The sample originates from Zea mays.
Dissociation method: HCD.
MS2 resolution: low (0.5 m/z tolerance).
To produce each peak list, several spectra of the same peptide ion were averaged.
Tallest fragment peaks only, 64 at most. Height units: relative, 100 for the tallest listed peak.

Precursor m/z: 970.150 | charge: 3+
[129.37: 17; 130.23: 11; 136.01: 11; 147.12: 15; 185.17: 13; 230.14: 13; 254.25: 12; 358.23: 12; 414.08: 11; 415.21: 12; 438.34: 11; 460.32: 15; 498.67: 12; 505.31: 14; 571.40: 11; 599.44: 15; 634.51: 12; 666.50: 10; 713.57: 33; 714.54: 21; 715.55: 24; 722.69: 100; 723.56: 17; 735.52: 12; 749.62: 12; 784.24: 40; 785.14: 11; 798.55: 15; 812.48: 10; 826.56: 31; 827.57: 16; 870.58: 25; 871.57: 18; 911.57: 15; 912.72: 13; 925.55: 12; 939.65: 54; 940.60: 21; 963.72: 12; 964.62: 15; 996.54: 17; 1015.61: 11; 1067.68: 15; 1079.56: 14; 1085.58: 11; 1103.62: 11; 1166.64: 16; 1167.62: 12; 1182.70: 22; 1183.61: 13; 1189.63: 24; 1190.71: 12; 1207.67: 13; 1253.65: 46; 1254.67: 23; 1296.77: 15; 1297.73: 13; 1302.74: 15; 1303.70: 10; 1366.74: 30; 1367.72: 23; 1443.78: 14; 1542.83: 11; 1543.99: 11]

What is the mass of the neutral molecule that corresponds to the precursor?
The value is 2907.428 Da, the product of (m/z − 1.00728) and 3.

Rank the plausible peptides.
1. REEAINLLGADNFVISSDTQQM[Oxidation]EALK, probability 0.99

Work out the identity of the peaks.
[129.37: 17 ?; 130.23: 11 ?; 136.01: 11 ?; 147.12: 15 y1; 185.17: 13 ?; 230.14: 13 ?; 254.25: 12 ?; 358.23: 12 ?; 414.08: 11 b7++; 415.21: 12 b3; 438.34: 11 ?; 460.32: 15 y4; 498.67: 12 ?; 505.31: 14 ?; 571.40: 11 a5; 599.44: 15 b5; 634.51: 12 ?; 666.50: 10 ?; 713.57: 33 b6 or b13-H2O++; 714.54: 21 ?; 715.55: 24 ?; 722.69: 100 b13++; 723.56: 17 ?; 735.52: 12 y6; 749.62: 12 ?; 784.24: 40 ?; 785.14: 11 ?; 798.55: 15 ?; 812.48: 10 ?; 826.56: 31 b7; 827.57: 16 b7 iso1; 870.58: 25 ?; 871.57: 18 ?; 911.57: 15 ?; 912.72: 13 ?; 925.55: 12 ?; 939.65: 54 b8; 940.60: 21 b8 iso1; 963.72: 12 ?; 964.62: 15 y8; 996.54: 17 b9; 1015.61: 11 ?; 1067.68: 15 b10; 1079.56: 14 y9; 1085.58: 11 ?; 1103.62: 11 ?; 1166.64: 16 y10; 1167.62: 12 y10 iso1; 1182.70: 22 b11; 1183.61: 13 b11 iso1; 1189.63: 24 ?; 1190.71: 12 ?; 1207.67: 13 ?; 1253.65: 46 y11; 1254.67: 23 y11 iso1; 1296.77: 15 b12; 1297.73: 13 b12 iso1; 1302.74: 15 ?; 1303.70: 10 ?; 1366.74: 30 y12; 1367.72: 23 y12 iso1; 1443.78: 14 b13; 1542.83: 11 b14; 1543.99: 11 b14 iso1]

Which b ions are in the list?
b3, b5, b7, b8, b9, b10, b11, b12, b13 and b14.

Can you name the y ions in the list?
y1, y4, y6, y8, y9, y10, y11 and y12.

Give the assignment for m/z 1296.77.
m/z 1296.77 = b12; the first 12 residues (REEAINLLGADN), charge 1+.